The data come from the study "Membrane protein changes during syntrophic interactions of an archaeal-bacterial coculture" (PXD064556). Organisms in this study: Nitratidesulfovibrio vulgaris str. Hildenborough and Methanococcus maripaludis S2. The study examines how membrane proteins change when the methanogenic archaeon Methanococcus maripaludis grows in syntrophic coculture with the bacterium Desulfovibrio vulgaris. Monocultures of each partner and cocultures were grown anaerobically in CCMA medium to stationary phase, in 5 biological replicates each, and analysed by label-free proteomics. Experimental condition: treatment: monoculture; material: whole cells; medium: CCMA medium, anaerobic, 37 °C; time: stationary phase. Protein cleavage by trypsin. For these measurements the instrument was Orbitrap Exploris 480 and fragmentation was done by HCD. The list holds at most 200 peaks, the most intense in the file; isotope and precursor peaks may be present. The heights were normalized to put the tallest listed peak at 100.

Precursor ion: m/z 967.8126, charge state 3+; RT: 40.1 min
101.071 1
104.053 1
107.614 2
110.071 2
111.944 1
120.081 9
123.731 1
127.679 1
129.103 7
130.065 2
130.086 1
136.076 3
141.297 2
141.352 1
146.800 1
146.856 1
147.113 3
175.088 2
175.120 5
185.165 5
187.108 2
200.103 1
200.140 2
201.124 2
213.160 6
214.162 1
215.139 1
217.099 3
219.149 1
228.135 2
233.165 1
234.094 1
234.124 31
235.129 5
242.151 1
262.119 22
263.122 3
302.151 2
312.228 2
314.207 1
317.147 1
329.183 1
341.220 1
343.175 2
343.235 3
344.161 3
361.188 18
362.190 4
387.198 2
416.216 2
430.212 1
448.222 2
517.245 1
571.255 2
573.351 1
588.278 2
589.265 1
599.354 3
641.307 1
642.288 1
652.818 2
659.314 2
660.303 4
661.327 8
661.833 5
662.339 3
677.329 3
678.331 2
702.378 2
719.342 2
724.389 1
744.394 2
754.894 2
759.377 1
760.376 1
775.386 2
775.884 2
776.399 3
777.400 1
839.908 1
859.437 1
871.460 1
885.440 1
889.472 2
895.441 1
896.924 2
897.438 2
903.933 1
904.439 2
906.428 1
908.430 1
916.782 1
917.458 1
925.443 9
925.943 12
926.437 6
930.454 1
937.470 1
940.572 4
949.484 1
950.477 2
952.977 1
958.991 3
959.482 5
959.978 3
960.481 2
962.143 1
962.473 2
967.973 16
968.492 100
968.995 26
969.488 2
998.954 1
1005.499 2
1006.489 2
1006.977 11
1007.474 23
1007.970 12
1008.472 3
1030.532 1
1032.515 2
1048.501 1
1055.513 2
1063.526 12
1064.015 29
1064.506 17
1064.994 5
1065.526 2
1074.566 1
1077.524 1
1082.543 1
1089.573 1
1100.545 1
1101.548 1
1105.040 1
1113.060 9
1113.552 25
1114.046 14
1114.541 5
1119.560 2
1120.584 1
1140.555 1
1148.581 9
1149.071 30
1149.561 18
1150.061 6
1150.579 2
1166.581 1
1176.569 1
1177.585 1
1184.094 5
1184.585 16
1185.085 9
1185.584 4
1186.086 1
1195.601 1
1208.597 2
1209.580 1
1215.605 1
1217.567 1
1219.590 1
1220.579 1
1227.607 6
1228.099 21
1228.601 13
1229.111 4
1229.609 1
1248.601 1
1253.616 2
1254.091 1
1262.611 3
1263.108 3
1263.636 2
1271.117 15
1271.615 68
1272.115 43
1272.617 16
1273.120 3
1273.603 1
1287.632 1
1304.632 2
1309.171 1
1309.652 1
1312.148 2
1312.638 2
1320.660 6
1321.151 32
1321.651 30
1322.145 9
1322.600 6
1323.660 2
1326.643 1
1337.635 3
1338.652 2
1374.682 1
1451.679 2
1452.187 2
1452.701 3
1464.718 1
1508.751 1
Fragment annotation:
- a2+, 234.12
- y16++ 13C, 1007.47
- b2+, 262.12
- b3+, 361.19
- y22++, 1271.12
- y16++ 13C2, 1007.97
- y15++ 13C, 925.94
- y17++, 1063.53
- y16++, 1006.98
- y19++, 1148.58
- y18++, 1113.06
- y15++, 925.44
- Imm-F, 120.08
- y10++, 661.33
- y23++, 1320.66
- y15++ 13C2, 926.44
- y21++, 1227.61
- y10++ 13C, 661.83
- y20++, 1184.09
- y1+, 175.12
- a2+ 13C, 235.13
- b3+ 13C, 362.19
- b7-NH3+, 660.30
- b2+ 13C, 263.12
- y16++ 13C3, 1008.47
- y22-NH3++ 13C, 1263.11
- y22-NH3++, 1262.61
- b7+, 677.33
- Imm-Y, 136.08
- y10++ 13C2, 662.34
- b8+, 776.40
- b3-NH3+, 344.16
- y6++, 416.22
- b4+, 448.22
- b3-H2O+, 343.18
- b6-H2O+, 588.28
- y23-NH3++ 13C, 1312.64
- y12++, 775.39
- y5+, 702.38
- y8+, 1065.53
- parent-NH3+++ 13C, 962.47
- b7-H2O+, 659.31
- y23-NH3++, 1312.15
- b9+, 889.47
- y10-NH3+, 1304.63
- y14++, 896.92
- b7+ 13C, 678.33
- y10-NH3++, 652.82
- y12++ 13C, 775.88
- parent-NH3+++, 962.14
- internal SSAA, 317.15
- b8-NH3+, 759.38
- Imm-Q, 101.07
- y9-NH3+, 1176.57
- b4-H2O+, 430.21
- b6-NH3+, 589.27
- b5-H2O+, 517.25
- y4+, 573.35
- b9-H2O+, 871.46
- internal SAAV, 329.18
- b8+ 13C, 777.40
- b8-NH3+ 13C, 760.38
- y8-NH3+, 1048.50
- y7-NH3+, 885.44
- y13++, 839.91
- internal AAV, 242.15
Top hit: NFVSSAAVIYGNEIDQQYAEELRER
Confidence: 99%
Mods: none | Molecular formula: C126H193N35O44 | Calculated mass: 2900.3941 Da | Mass error: +7.5 ppm | Intensity explained: 30% | Cleavages seen: 18 of 24 | Taxon: Methanococcus maripaludis | Precursor neutral mass: 2900.416 Da